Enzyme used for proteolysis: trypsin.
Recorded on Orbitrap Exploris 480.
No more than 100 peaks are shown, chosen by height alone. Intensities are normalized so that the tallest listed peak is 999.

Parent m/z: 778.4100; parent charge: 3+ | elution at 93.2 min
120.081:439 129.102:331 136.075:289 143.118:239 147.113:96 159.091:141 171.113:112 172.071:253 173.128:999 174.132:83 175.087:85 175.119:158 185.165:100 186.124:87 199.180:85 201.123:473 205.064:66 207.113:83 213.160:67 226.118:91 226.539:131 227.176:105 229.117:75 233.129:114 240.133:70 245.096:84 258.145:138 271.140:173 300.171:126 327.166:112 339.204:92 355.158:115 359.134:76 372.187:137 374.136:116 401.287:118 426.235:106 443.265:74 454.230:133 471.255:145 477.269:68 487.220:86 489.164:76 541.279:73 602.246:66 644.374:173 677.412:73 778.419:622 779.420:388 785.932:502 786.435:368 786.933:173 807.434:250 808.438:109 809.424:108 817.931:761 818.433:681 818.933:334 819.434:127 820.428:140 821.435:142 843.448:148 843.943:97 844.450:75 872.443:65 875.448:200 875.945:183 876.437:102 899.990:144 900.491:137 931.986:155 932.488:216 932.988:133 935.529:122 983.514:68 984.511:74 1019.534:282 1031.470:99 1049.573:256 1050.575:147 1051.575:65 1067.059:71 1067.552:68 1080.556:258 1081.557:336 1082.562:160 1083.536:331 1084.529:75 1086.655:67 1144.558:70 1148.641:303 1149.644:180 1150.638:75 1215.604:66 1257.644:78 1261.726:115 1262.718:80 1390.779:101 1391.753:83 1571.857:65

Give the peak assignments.
y1 (175.119); y3 (401.287); y6 (644.374); y7 (807.434); y8 (935.529); y9 (1049.573); y10 (1148.641); y11 (1261.726); y12 (1390.779); y14^2+ (817.931); y15^2+ (875.448); y16^2+ (931.986); y19^2+ (1067.059); b2 (201.123); b3 (258.145); b4 (372.187); b5 (471.255); y14-CH4SO^2+ (785.932); y14-NH3^2+ (809.424); y15-CH4SO^2+ (843.448); y16-CH4SO^2+ (899.990); b3-H2O (240.133); b4-NH3 (355.158); b5-NH3 (454.230); a2 (173.128); int. GNV (271.140); int. PM(+15.99)E (374.136); int. PM(+15.99)EI (487.220); int. DPM(+15.99)E (489.164); imm(Y) (136.075); a2 13C (174.132); y14-CH4SO^2+ 13C (786.435); y14-CH4SO^2+ 13C2 (786.933); y7 13C (808.438); y14^2+ 13C (818.433); y14^2+ 13C2 (818.933); y14^2+ 13C3 (819.434); y15-CH4SO^2+ 13C (843.943); y15-CH4SO^2+ 13C2 (844.450); y15^2+ 13C (875.945); y16-CH4SO^2+ 13C (900.491); y16^2+ 13C (932.488); y16^2+ 13C2 (932.988); y9 13C (1050.575); y9 13C2 (1051.575); y19^2+ 13C (1067.552); y10 13C (1149.644); y10 13C2 (1150.638)

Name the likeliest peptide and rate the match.
1) SLGNVIDPM(+15.99)EIVNKYGADILR 0.99